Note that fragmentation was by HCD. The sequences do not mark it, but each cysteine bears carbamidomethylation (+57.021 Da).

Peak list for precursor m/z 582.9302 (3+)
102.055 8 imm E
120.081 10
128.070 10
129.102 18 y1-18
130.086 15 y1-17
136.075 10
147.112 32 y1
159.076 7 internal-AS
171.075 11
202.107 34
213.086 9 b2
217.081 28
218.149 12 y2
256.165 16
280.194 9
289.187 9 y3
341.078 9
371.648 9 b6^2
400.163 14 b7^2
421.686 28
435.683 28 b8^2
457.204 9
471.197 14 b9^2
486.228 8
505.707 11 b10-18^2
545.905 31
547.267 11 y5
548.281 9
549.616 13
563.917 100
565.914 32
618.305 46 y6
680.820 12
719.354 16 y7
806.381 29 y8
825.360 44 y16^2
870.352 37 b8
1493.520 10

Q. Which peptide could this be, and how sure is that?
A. PDDREEGAASTAEEAAK
Reliability: high

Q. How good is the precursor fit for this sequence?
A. The calculated value is m/z 582.9307, and the resulting error is -0.9 ppm.

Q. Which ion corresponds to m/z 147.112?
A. The peak at m/z 147.112 is y1: the last residue (K), charge 1+.

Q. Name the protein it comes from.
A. Methionine aminopeptidase 2 (METAP2, P50579), residues 20 to 36.